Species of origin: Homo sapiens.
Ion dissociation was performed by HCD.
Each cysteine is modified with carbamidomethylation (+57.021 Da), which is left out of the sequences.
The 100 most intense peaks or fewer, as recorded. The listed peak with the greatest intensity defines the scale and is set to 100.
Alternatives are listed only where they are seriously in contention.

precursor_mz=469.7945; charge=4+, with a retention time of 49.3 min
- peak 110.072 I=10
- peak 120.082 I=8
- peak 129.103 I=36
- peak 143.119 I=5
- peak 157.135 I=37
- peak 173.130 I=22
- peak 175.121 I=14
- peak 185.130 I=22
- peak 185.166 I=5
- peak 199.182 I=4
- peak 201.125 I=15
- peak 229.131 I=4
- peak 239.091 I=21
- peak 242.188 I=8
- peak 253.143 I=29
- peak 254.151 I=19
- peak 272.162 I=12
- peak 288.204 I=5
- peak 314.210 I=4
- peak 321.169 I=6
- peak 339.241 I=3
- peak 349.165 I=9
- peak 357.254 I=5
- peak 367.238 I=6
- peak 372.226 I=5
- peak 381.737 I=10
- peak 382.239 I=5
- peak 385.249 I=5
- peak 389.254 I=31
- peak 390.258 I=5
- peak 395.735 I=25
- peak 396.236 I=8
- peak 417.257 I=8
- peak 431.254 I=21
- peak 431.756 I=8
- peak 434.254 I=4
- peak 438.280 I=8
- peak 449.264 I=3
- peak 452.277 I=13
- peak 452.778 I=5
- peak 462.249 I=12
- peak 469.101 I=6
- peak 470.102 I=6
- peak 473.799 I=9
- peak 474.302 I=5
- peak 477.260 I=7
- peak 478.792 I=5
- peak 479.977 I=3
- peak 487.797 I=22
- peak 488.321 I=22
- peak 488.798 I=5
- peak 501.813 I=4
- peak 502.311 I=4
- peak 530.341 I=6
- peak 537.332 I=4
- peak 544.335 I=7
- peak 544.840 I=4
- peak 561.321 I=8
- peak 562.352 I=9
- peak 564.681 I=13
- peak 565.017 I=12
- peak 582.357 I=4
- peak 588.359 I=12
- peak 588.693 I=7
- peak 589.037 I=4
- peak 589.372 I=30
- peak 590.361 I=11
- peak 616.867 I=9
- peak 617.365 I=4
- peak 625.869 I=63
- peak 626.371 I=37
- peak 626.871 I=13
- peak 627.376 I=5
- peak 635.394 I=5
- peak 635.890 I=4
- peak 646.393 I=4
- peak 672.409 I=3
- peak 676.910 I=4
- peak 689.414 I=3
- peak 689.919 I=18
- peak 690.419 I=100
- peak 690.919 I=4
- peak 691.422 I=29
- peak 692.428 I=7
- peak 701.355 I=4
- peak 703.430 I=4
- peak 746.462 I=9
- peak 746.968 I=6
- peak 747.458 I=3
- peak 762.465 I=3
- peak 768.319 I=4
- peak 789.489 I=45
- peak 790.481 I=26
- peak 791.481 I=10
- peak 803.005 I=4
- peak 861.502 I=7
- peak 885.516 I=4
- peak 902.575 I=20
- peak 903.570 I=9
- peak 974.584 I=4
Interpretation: LASLLKPGGHLVTTVTLR
Confidence: almost certain
Next best: n/a
Modifications: none
Mass error: +9.8 ppm
Cleavages seen: 14 of 17
Protein match: Indolethylamine N-methyltransferase (INMT, O95050)
Neutral mass: 1875.149 Da
Order not shown by the fragments: P7-H10
Fragment assignments: immonium H = 110.072; a2 = 157.135; SL-CO internal = 173.130; y1 = 175.121; b2 = 185.130; SL internal = 201.125; LK internal = 242.188; b3-H2O = 254.151; b3 = 272.162; y2 = 288.204; SLL internal = 314.210; LKP internal = 339.241; PGGH internal = 349.165; a4 = 357.254; b4-H2O = 367.238; y3-NH3 = 372.226; b4 = 385.249; y3 = 389.254; y3 isotope = 390.258; PGGHL internal = 462.249; b10-H2O++ = 478.792; b10++ = 487.797; y4 = 488.321; b11++ = 544.335; b11++ isotope = 544.840; PGGHLV internal = 561.321; y16+++ = 564.681; y16+++ isotope = 565.017; y17+++ = 588.359; y17+++ isotope = 588.693; y5 = 589.372; y12-H2O++ = 616.867; y12-H2O++ isotope = 617.365; y12++ = 625.869; y12++ isotope = 626.371; y12++ 2nd isotope = 626.871; y12++ 3rd isotope = 627.376; b13-H2O++ = 635.394; b13-H2O++ isotope = 635.890; y6-H2O = 672.409; y13++ = 689.919; y6 = 690.419; y6 isotope = 691.422; y6 2nd isotope = 692.428; y14++ = 746.462; y14++ isotope = 746.968; y7 = 789.489; y15++ = 803.005; y8 = 902.575; b10 = 974.584